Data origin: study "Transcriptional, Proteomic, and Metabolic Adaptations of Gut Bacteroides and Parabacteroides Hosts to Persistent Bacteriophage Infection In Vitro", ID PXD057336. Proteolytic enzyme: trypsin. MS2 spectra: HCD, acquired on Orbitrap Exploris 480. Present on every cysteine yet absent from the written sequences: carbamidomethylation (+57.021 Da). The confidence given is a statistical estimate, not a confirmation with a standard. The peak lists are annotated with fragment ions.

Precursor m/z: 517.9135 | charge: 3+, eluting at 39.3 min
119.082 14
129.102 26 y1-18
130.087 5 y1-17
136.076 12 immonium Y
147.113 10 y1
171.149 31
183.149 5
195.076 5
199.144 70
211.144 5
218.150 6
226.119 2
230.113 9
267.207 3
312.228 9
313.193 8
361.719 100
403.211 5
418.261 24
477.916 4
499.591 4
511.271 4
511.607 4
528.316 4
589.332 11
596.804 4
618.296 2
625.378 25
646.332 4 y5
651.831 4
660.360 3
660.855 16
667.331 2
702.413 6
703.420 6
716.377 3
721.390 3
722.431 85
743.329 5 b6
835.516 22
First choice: DRELNDYYQAHK (fairly confident, 90%)
Mods: none | Precursor mass error: +4.7 ppm | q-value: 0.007 | Neutral mass: 1550.719 Da | Order taken from the database: D1-D6, Y8-H11
Probably mixed in: VVLPPQKPR [z=2] - b2 199.144, b3 312.228, y5 625.378, y6 722.431, y7 835.516